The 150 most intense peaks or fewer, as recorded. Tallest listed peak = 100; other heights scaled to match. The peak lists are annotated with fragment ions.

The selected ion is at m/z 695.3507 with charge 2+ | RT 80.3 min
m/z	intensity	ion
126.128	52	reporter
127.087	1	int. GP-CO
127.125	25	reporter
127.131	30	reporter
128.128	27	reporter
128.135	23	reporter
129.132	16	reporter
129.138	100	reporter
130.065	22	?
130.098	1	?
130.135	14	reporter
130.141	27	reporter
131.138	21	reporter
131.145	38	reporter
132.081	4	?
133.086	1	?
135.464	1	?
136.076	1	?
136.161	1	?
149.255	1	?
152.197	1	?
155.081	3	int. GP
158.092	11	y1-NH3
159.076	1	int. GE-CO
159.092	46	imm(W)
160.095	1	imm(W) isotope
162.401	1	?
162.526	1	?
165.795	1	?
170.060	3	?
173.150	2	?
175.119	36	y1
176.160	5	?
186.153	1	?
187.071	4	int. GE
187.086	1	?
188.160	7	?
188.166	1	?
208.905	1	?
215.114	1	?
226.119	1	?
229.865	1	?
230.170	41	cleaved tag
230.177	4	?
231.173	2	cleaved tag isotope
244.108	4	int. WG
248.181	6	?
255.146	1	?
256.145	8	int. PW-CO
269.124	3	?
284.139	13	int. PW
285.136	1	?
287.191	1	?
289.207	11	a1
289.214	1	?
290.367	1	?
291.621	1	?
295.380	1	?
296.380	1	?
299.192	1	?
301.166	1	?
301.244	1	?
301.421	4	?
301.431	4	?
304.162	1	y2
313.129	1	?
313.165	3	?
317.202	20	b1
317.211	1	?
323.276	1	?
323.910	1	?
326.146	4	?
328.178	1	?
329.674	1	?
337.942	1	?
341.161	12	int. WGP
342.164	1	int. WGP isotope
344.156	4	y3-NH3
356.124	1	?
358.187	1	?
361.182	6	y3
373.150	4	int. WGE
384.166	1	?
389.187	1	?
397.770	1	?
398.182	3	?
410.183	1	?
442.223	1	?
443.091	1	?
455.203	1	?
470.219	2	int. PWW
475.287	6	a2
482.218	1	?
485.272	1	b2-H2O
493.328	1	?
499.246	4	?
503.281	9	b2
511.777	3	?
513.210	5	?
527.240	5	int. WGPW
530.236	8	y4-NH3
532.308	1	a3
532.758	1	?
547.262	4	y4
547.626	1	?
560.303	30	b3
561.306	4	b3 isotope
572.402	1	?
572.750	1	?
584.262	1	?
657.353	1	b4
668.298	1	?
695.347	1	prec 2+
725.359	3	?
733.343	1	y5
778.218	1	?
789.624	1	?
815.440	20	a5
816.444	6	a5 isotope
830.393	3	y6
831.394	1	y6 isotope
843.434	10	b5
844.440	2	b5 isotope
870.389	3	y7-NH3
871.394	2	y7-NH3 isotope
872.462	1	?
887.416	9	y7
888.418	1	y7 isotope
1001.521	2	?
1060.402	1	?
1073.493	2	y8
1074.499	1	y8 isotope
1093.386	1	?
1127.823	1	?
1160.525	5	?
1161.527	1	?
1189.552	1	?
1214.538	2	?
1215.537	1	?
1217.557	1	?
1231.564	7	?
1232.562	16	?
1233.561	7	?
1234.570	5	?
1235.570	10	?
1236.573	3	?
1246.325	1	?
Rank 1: (tmt)-SWGPWWGER - secure, 99%
Modified residues: a TMT 6/10/11-plex tag on the N-terminus
Molecular formula: C64[13C]4H89N16[15N]O15
Matched intensity: 78%
Backbone bonds with an ion: 8 of 8
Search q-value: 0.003
Neutral mass: 1388.687 Da
Specificity: one end was not made by the enzyme
Residues whose order the peaks leave open: none

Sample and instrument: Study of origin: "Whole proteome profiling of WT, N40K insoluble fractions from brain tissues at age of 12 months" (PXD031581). Species of origin: Mus musculus. Hippocampus extracted with RIPA; insoluble pellet in 8 M urea/2% SDS, in-gel digestion, TMT labeling, basic pH RP-HPLC into 80 fractions, 2.5 h C18 nanoLC gradient, Q Exactive HF data-dependent MS/MS. Sample conditions: run type: fraction series; material: hippocampus; time: 12 months of age; extract: RIPA-insoluble fraction (8 M urea, 2% SDS); tmt mix: wild type and N40K transgenic; fraction: 28. Proteins were subjected to digestion with trypsin. The fragmentation method was HCD, and the measurements were made on Q Exactive HF.